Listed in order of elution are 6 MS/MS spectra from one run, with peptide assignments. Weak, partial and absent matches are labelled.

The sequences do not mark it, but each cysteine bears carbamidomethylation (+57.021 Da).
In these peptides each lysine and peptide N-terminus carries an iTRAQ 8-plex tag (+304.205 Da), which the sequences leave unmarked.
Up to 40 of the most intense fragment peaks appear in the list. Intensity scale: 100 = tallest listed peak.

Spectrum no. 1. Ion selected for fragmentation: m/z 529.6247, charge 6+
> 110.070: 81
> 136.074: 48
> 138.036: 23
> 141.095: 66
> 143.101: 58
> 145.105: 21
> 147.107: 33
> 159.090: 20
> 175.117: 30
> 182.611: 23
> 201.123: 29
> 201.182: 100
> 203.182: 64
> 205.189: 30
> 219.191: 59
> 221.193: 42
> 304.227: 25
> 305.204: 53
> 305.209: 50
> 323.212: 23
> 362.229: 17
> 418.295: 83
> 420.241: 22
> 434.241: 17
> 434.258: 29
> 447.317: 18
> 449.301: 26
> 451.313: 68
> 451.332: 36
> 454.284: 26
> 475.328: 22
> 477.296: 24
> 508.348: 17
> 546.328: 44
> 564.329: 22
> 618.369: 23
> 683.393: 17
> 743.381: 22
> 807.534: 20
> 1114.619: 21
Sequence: GSDLVFVTAGMGGGTGSGAAPVVARISK via the M+2 peak
Posterior probability: 25%
Alternatives: none of these, 75%
Measured neutral mass: 3171.705 Da (M+2 peak)
Fragment ions:
b1: 362.23
y1: 451.31
y4: 807.53

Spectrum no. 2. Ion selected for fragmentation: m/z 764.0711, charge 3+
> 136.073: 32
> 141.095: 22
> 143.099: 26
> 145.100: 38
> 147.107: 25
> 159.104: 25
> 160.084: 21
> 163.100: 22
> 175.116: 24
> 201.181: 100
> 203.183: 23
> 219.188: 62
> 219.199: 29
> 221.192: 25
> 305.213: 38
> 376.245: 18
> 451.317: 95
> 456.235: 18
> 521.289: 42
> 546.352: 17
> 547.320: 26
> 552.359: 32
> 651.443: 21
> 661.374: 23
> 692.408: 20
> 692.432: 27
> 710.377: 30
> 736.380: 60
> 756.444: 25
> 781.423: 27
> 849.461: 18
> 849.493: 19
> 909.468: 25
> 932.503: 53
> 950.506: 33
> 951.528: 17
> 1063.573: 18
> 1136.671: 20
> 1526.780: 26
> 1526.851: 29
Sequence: TN[+0.9840]NTLTIVDSGIGM[+15.9949]TK
Posterior probability: 80%
Alternatives: none of these, 20%
Measured neutral mass: 2289.191 Da
Fragment ions:
tag ion: 305.21
y1: 451.32
b2: 521.29
y2: 552.36
b4: 736.38
b5: 849.46
b6-H2O: 932.50
b6: 950.51
b7: 1063.57

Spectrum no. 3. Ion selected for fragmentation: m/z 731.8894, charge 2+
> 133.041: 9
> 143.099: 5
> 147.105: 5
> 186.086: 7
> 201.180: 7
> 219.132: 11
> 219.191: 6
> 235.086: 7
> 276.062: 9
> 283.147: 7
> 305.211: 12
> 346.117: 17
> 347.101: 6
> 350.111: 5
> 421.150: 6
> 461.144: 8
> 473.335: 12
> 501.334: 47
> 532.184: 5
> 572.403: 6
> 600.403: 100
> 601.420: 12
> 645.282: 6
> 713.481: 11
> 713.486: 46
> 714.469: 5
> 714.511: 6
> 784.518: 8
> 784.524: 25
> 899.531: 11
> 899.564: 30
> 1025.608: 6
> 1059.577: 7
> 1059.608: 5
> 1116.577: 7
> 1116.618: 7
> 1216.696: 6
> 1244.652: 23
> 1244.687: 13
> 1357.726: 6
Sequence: PVVIADCGQLS
Posterior probability: 99%
Molecular formula: C56[13C]7H107N16[15N]O20S
Mass error: -11.0 ppm
Matched intensity: 71%
Measured neutral mass: 1461.764 Da
Residues the ladder does not order: P1-V2
Fragment ions:
GQ internal: 186.09
y2: 219.13
DC internal: 276.06
tag ion: 305.21
CGQ internal: 346.12
ADC internal: 347.10
DCGQ internal: 461.14
a2: 473.34
b2: 501.33
a3: 572.40
b3: 600.40
b4: 713.49
b5: 784.52
b6: 899.56
b7: 1059.58
b8: 1116.62
b9: 1244.65
b10: 1357.73

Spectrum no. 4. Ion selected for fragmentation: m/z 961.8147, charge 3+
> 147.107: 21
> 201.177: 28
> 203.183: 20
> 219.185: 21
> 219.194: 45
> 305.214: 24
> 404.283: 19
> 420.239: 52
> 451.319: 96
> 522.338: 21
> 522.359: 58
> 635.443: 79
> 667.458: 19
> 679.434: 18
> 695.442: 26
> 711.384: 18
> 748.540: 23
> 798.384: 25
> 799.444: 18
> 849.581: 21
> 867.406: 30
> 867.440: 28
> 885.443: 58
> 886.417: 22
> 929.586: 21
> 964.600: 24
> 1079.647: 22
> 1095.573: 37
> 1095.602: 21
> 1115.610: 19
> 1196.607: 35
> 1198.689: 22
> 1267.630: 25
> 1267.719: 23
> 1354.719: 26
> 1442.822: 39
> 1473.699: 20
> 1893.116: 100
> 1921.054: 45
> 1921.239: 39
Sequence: DQYSSPLTASGNNYDDTLLAK via the M+2 peak
Posterior probability: 50%
Alternatives: DQYSSPLTASGN[+0.9840]NYDDTLLAK via the M+1 peak, 25%; DQYSSPLTASGNN[+0.9840]YDDTLLAK via the M+1 peak, 20%
The 1 Da shift has two readings: isotope or deamidation.
Measured neutral mass: 2882.422 Da (M+2 peak)
Fragment ions (best match):
tag ion: 305.21
b1: 420.24
y1: 451.32
y2: 522.36
y3: 635.44
b4: 798.38
y5: 849.58
b5-H2O: 867.41
b5: 885.44
y6: 964.60
b7: 1095.57
b8: 1196.61
b9: 1267.63

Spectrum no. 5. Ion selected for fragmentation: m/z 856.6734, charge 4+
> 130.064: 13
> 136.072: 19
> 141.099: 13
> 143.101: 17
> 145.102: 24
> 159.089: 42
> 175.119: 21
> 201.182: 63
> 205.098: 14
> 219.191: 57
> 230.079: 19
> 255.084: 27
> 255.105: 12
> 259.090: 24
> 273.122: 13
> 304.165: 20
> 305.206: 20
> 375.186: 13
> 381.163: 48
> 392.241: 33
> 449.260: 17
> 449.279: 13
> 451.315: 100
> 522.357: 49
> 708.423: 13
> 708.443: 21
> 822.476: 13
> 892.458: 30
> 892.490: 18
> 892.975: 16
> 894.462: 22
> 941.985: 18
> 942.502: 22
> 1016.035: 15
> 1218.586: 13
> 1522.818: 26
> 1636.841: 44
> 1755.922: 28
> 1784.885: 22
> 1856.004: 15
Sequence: SGPYGQIFRPDNFVFGQSGAGN[+0.9840]NWAK
Posterior probability: 40%
Alternatives: SGPYGQIFRPDNFVFGQSGAGNNWAK via the M+1 peak, 30%; SGPYGQIFRPDNFVFGQ[+0.9840]SGAGNNWAK, 10%; none of these, 20%
Measured neutral mass: 3422.664 Da
Fragment ions (best match):
immonium W: 159.09
FG internal: 205.10
DN internal: 230.08
VFG internal: 304.17
b1: 392.24
b2: 449.26
y1: 451.32
y2: 522.36
y3: 708.44
y4: 822.48
b13(2+): 892.46
b6: 894.46
b14(2+): 941.99
b11: 1522.82
b12: 1636.84

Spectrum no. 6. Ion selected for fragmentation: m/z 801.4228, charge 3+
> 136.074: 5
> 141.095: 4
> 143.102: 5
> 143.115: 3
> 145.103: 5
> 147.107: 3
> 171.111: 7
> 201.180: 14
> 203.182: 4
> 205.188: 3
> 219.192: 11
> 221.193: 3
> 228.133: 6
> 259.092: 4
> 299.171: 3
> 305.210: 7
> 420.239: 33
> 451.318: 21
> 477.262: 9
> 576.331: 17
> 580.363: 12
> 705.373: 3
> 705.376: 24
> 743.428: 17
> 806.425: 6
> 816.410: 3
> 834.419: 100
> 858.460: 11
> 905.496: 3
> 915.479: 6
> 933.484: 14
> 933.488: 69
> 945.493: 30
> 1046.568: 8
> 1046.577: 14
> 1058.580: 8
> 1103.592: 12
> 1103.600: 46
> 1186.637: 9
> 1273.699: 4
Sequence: N[+0.9840]GVEEVLGLGALSDYEK
Posterior probability: 99%
Molecular formula: C92[13C]14H172N24[15N]2O36
Mass error: -15.5 ppm
Matched intensity: 60%
Measured neutral mass: 2401.247 Da
Residues the ladder does not order: none
Fragment ions:
immonium Y: 136.07
EE internal: 259.09
GLGA internal: 299.17
b1: 420.24
y1: 451.32
b2: 477.26
b3: 576.33
y2: 580.36
b4: 705.37
y3: 743.43
a5: 806.43
b5-H2O: 816.41
b5: 834.42
y4: 858.46
a6: 905.50
b6-H2O: 915.48
b6: 933.48
y5: 945.49
b7: 1046.57
y6: 1058.58
b8: 1103.59
y8: 1186.64
b10: 1273.70

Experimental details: Species sampled: Arachis hypogaea. Conditions of this sample: run type: fraction series; material: shell; extract: high-pH reversed-phase peptide fraction; itraq channels: mixed treatment conditions. The protein sample was treated with trypsin for digestion. Spectra were acquired on TripleTOF 5600.